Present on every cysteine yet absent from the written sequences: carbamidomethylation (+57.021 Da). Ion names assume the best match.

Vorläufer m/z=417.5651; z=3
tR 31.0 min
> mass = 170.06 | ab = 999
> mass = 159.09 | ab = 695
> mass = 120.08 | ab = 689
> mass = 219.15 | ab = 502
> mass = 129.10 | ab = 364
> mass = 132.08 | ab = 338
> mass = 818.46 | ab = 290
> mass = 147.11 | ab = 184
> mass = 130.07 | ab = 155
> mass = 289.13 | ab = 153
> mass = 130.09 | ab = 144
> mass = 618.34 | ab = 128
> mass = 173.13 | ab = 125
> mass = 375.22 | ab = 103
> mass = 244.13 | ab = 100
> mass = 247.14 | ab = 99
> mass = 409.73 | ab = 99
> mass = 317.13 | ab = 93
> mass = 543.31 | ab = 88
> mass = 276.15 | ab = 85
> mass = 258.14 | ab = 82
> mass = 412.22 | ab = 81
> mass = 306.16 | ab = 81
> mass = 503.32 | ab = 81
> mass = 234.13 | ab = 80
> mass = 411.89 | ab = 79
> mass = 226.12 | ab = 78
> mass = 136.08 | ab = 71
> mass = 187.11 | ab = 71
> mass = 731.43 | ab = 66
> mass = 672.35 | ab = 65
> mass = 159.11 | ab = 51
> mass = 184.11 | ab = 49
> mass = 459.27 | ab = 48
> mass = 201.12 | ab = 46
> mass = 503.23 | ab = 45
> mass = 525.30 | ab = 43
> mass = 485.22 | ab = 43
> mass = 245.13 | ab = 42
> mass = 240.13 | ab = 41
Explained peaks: imm. F (120.08) | y1-H2O (129.10) | y1-NH3 (130.09) | y1 (147.11) | imm. W (159.09) | int VS-CO (159.11) | int SL-CO (173.13) | int VS (187.11) | int SL (201.12) | int FV-CO (219.15) | int DK (244.13) | int FV (247.14) | y2-H2O (258.14) | y2 (276.15) | a2 (306.16) | y3 (375.22) | y7^2+ (409.73) | precursor-NH3^3+ (411.89) | precursor-NH3^3+ isotope (412.22) | y8^2+ (459.27) | y4 (503.32) | y5 (618.34) | y6 (731.43) | y7 (818.46)
Best match: WFVSLDKVEK
Estimated confidence: 99%
Modified residues: none; Chemical formula: C60H91N13O16; Monoisotopic mass: 1249.6707 Da; Precursor error: +2.2 ppm; Bonds covered: 8 of 9; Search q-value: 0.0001; From protein: SSB (RIL182_02276, C7GC33); Protein positions: 148-157; Protein's organism: Roseburia intestinalis; Precursor neutral mass: 1249.673 Da

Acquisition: Source species: Roseburia intestinalis L1-82. Experimental condition: strain: L1-82; genome: PRJNA30005; medium: YCFA with 0.5% glucose; time: mid-exponential phase. Enzyme used for proteolysis: trypsin. How were the spectra acquired? On Q Exactive, using HCD.